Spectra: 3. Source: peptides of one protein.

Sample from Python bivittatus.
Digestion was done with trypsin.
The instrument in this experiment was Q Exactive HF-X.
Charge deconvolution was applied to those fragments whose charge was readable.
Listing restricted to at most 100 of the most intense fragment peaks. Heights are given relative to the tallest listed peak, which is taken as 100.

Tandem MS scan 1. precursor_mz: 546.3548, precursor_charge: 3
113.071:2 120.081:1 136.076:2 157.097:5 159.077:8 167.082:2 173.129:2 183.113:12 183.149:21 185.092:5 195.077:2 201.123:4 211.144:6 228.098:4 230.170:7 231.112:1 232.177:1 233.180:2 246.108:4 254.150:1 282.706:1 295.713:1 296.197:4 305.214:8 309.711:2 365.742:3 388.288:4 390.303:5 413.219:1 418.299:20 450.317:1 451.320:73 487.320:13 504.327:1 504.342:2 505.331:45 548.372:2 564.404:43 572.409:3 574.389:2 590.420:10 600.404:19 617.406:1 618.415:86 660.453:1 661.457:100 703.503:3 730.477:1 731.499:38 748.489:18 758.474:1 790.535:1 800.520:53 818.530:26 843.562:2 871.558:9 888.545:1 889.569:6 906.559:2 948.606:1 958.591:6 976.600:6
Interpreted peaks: 451.32: y1 +K[TMTpro]; 564.40: y2 +L; 282.71: y2^2; 661.46: y3 +P; 748.49: y4 +S; 906.56: y6 +SA; 418.30: b1 +[TMTpro]-I; 505.33: b2 +S; 618.42: b3 +I; 731.50: b4 +L; 818.53: b5 +S; 889.57: b6 +A; 976.60: b7 +S; 730.48: y4-H2O; 365.74: y4-H2O^2; 888.55: y6-H2O; 487.32: b2-H2O; 600.40: b3-H2O; 800.52: b5-H2O; 871.56: b6-H2O; 958.59: b7-H2O; 390.30: a1; 590.42: a3; 703.50: a4; 790.54: a5; 948.61: a7; 157.10: int. SP-CO; 159.08: int. SA; 167.08: int. SP-H2O; 173.13: int. SI-CO; 183.11: int. SI-H2O; 183.15: int. PL-CO; 185.09: int. SP; 201.12: int. SI; 211.14: int. PL; 228.10: int. SAS-H2O; 246.11: int. SAS; 305.21: whole tag
Proposed peptide: [TMTpro]-ISILSASPLK[TMTpro]
Match probability: 0.99
Alternatives: none close

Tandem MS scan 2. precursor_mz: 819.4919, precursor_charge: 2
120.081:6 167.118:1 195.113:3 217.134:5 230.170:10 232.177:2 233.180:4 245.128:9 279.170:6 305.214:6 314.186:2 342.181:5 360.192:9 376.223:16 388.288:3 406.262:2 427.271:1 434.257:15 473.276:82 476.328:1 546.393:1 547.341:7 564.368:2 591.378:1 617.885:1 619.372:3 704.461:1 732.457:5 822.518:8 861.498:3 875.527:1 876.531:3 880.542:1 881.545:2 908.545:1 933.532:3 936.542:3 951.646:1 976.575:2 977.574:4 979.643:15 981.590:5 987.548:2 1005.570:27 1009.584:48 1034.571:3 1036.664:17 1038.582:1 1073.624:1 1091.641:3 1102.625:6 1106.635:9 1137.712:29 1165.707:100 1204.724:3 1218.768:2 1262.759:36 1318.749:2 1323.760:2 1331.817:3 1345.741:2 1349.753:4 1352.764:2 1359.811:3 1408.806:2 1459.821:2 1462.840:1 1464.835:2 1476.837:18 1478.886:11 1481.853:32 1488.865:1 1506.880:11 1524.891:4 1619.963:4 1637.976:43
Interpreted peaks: 279.17: y2 +FI; 376.22: y3 +P; 473.28: y4 +P; 1091.64: y7 +K[TMTpro]GE; 1204.72: y8 +L; 434.26: b1 +[TMTpro]-E; 547.34: b2 +L; 979.64: b3 +K[TMTpro]; 1036.66: b4 +G; 1165.71: b5 +E; 1262.76: b6 +P; 1359.81: b7 +P; 1506.88: b8 +F; 1073.62: y7-H2O; 1488.87: b8-H2O; 406.26: a1; 951.65: a3; 1137.71: a5; 1331.82: a7; 1478.89: a8; 1637.98: parent; 167.12: int. PP-CO; 195.11: int. PP; 217.13: int. PF-CO; 245.13: int. PF; 342.18: int. PPF; 546.39: int. LK[TMTpro]; 619.37: int. K[TMTpro]GE; 732.46: int. LK[TMTpro]GE; 120.08: imm. F; 305.21: whole tag
Proposed peptide: [TMTpro]-ELK[TMTpro]GEPPFI
Match probability: 0.99
Alternatives: none close

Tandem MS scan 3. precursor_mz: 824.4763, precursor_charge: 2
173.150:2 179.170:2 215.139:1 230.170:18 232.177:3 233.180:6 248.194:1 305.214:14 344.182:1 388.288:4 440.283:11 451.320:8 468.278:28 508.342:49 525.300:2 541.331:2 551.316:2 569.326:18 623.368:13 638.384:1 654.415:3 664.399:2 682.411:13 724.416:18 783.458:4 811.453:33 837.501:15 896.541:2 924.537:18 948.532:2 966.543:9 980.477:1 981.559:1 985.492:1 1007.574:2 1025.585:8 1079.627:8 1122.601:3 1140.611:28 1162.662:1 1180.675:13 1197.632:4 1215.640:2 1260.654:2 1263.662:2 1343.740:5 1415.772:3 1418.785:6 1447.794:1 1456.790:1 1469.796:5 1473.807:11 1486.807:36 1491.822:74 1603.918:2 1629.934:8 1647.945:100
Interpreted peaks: 451.32: y1 +K[TMTpro]; 508.34: y2 +G; 623.37: y3 +D; 724.42: y4 +T; 837.50: y5 +L; 966.54: y6 +E; 1079.63: y7 +L; 1180.68: y8 +T; 468.28: b1 +[TMTpro]-Y; 569.33: b2 +T; 682.41: b3 +L; 811.45: b4 +E; 924.54: b5 +L; 1025.59: b6 +T; 1140.61: b7 +D; 1197.63: b8 +G; 948.53: y6-H2O; 1162.66: y8-H2O; 551.32: b2-H2O; 664.40: b3-H2O; 1007.57: b6-H2O; 1122.60: b7-H2O; 440.28: a1; 541.33: a2; 654.42: a3; 783.46: a4; 896.54: a5; 1647.95: parent; 215.14: int. TL; 344.18: int. TLE; 305.21: whole tag
Proposed peptide: [TMTpro]-YTLELTDGK[TMTpro]
Match probability: 0.99
Alternatives: none close

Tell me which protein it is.
Myomesin-3 (MYOM3, A0A9F2N3M7).

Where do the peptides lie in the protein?
ISILSASPLK (1202-1211), YTLELTDGK (1273-1281), ELKGEPPFI (1415-1423).

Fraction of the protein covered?
Coverage = 28/1423 residues = 2%.